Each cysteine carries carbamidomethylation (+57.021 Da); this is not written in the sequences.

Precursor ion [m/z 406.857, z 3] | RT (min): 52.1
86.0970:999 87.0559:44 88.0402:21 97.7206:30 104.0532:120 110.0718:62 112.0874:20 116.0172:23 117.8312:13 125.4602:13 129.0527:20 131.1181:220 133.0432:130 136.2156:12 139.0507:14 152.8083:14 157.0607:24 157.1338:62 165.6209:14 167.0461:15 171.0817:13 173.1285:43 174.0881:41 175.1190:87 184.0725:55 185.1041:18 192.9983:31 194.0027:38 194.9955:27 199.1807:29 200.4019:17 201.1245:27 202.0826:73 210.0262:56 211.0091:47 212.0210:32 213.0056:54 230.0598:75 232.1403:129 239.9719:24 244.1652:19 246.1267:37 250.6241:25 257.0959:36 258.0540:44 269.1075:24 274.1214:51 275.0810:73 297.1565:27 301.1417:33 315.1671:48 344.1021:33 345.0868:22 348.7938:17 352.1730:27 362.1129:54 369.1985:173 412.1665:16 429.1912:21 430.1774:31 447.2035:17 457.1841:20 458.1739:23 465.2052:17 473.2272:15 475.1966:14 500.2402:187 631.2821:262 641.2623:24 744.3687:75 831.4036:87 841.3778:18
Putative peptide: LCNSLMMHGR
Certainty: 99%
Modified residues: only the fixed ones
Calculated mass: 1217.5468 Da
Matched intensity: 72%
Bond coverage: 8 of 9
From protein: Small ribosomal subunit protein uS7 domain-containing protein (CHLRE_06g290950v5, A0A2K3DQA6)
Location: 61-70
Marked peaks: 86.0970 immonium L/I, 87.0559 immonium N, 104.0532 immonium M, 110.0718 immonium H, 112.0874 immonium R-NH3, 133.0432 immonium C(cam), 173.1285 int. SL-CO, 174.0881 int. NS-CO, 175.1190 y1, 184.0725 int. NS-H2O, 185.1041 y3++, 201.1245 int. SL, 202.0826 int. NS, 232.1403 y2, 246.1267 a2, 250.6241 y4++, 269.1075 int. MH, 274.1214 b2, 275.0810 int. CN, 297.1565 int. NSL-H2O, 315.1671 int. NSL, 344.1021 int. CNS-H2O, 352.1730 y3-NH3, 362.1129 int. CNS, 369.1985 y3, 447.2035 a4, 457.1841 b4-H2O, 458.1739 b4-NH3, 473.2272 y8++, 475.1966 b4, 500.2402 y4, 631.2821 y5, 744.3687 y6, 831.4036 y7

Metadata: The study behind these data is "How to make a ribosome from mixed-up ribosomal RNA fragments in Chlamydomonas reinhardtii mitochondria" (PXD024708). In terms of species, the sample is from Chlamydomonas reinhardtii. Proteins were digested with trypsin. What were the spectra measured on? Q Exactive.